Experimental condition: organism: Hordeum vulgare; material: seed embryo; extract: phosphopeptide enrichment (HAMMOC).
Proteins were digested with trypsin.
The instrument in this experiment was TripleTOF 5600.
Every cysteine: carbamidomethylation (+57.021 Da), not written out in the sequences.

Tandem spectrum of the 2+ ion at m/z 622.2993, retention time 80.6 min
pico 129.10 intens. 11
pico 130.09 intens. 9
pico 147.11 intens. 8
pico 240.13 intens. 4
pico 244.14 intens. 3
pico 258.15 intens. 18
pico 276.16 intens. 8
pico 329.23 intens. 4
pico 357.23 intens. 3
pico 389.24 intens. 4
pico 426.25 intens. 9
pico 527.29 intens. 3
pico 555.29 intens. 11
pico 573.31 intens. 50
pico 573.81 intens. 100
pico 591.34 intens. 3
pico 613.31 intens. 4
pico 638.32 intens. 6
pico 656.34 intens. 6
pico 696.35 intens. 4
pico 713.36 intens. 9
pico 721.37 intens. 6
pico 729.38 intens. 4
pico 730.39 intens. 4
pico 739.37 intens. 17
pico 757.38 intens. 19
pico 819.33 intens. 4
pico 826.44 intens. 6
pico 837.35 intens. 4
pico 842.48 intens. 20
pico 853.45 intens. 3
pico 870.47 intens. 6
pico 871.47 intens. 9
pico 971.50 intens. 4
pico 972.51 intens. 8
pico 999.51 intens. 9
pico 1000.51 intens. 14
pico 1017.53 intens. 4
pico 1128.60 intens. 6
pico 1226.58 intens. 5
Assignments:
147.11,y1
276.16,y2
389.24,y3
591.34,y5
244.14,b2
357.23,b3
129.10,y1-H2O
130.09,y1-NH3
258.15,y2-H2O
426.25,b4-H3PO4
555.29,b5-H3PO4
656.34,b6-H3PO4
757.38,b7-H3PO4
837.35,b7-H2O
870.47,b8-H3PO4
999.51,b9-H3PO4
329.23,a3
573.31,p-H3PO4++
First choice: RSIS(ph)ETTLEK (confidence 98%)
Molecular formula: C48H87N14O22P
Monoisotopic mass: 1242.5857 Da
Precursor error: -1.3 ppm
Share of listed intensity explained: 43%
Bond coverage: 6 of 9
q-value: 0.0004
Measured neutral mass: 1242.584 Da